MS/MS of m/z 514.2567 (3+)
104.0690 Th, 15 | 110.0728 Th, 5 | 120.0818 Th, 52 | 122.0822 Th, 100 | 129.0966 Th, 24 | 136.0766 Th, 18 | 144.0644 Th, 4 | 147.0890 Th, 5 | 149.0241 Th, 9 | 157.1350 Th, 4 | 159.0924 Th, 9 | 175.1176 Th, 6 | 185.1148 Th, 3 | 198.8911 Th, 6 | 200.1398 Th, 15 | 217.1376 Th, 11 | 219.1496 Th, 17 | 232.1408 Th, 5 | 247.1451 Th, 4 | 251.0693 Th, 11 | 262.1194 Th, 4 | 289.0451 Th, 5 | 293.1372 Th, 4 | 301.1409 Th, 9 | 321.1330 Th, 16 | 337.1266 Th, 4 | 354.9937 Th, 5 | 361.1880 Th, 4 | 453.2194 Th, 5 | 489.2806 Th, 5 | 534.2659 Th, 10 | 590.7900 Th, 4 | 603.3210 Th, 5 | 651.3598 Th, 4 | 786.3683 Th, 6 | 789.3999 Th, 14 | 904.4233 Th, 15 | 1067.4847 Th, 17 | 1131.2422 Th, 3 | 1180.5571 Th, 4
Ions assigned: 175.1176 y1, 232.1408 y2, 489.2806 y4, 603.3210 y5, 789.3999 y6, 904.4233 y7, 1067.4847 y8, 247.1451 b2, 361.1880 b3, 1180.5571 b9, 590.7900 b9(2+), 219.1496 a2, 120.0818 immonium F, 136.0766 immonium Y, 159.0924 immonium W
Top candidate: VFNLYDWNKEGR - secure, 99%
Modifications: none
Calculated mass: 1539.7470 Da
Error: +0.8 ppm
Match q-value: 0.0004
Measured neutral mass: 1539.748 Da

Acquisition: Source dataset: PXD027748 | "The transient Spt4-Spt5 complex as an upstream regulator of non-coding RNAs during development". The sample is from Paramecium tetraurelia. The study examines the role of the Spt4-Spt5 elongation complex in germline non-coding transcription during meiosis in Paramecium tetraurelia. Cells expressing 3xFLAG-tagged Spt4mB or Spt5m, and control cells, were harvested at the start of the sexual cycle, and anti-FLAG pull-downs were analysed by mass spectrometry to identify interacting proteins. Conditions of this sample: material: whole-cell extract; time: beginning of sexual cycle (meiosis); medium: WGP medium, then starved; extract: anti-FLAG immunoprecipitate. Digestion was done with trypsin. Measured on Q Exactive.